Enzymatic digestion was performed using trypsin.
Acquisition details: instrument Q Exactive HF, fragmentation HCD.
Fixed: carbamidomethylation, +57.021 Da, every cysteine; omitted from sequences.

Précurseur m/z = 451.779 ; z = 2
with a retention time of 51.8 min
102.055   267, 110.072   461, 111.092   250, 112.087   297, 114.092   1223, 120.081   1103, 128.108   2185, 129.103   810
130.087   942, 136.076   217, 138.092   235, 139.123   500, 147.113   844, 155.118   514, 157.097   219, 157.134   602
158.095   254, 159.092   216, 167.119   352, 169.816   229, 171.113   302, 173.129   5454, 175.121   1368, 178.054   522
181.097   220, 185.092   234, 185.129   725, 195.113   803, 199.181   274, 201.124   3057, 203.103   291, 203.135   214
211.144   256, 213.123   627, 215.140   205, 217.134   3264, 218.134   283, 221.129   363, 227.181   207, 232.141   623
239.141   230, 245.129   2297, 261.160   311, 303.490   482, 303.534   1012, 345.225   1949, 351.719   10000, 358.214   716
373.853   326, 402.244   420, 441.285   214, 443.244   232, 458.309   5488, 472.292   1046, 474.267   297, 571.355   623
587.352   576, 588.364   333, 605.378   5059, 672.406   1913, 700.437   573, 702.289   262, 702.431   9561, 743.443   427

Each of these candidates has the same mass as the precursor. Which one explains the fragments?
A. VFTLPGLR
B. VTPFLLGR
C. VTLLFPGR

VTPFLLGR, labeled B.

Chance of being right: 99%
Fragment ions: imm R-NH3 (112.087); imm F (120.081); y1-NH3 (158.095); internal-LG (171.113); a2 (173.129); y1 (175.121); b2 (201.124); internal-PF-CO (217.134); y2 (232.141); internal-PF (245.129); internal-FL (261.160); y3 (345.225); y6(2+) (351.719); internal-PFL (358.214); y7(2+) (402.244); y4-NH3 (441.285); y4 (458.309); y5 (605.378); y6 (702.431)